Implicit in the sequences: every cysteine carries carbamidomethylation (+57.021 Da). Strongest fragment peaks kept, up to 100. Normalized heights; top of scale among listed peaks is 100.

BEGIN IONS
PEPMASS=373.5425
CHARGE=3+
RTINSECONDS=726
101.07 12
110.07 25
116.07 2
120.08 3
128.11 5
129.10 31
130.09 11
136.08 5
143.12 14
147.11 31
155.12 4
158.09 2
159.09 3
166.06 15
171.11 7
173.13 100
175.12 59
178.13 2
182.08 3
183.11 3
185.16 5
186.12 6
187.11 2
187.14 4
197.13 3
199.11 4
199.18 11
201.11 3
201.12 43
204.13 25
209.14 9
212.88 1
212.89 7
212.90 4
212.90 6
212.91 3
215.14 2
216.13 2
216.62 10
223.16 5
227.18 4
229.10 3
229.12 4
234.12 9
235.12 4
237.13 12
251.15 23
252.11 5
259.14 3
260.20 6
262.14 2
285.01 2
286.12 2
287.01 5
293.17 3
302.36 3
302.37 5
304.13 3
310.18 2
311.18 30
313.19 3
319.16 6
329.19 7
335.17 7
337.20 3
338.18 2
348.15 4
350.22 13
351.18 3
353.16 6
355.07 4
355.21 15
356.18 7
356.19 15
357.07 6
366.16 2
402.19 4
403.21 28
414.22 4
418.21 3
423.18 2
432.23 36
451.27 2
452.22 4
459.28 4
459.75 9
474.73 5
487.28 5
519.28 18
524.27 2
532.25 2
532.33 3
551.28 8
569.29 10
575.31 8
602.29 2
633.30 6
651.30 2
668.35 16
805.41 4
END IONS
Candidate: TVIHVHPMGK
Probability: 0.99
Could also be: none found
PTMs: none; Formula: C50H83N15O12S; Calculated mass: 1117.6066 Da; Bond coverage: 8 of 9; Neutral mass: 1117.606 Da; Residues whose order the peaks leave open: T1-V2
Fragment annotation: {"173.13": "a2", "201.12": "b2", "432.23": "y4", "129.10": "y1-H2O", "147.11": "y1", "403.21": "y7(2+)", "204.13": "y2", "110.07": "Imm-H", "251.15": "int(IH)", "668.35": "y6", "350.22": "int(VIH)", "237.13": "int(HV)", "130.09": "y1-NH3", "569.29": "y5", "216.62": "y4(2+)", "459.75": "y8(2+)", "209.14": "int(HV-CO)", "335.17": "y3", "186.12": "y2-H2O", "223.16": "int(IH-CO)", "487.28": "int(IHVH)", "805.41": "y7", "414.22": "y4-H2O", "235.12": "int(HP)", "201.11": "int(PM-CO)", "229.10": "int(PM)", "183.11": "b2-H2O", "532.33": "b5-H2O", "451.27": "b4", "187.11": "y2-NH3", "286.12": "int(PMG)", "423.18": "int(HPMG)", "366.16": "int(HPM)"}

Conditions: Biological source: Legionella pneumophila. The enzyme used for digestion was trypsin. Data were collected with HCD fragmentation on Q Exactive.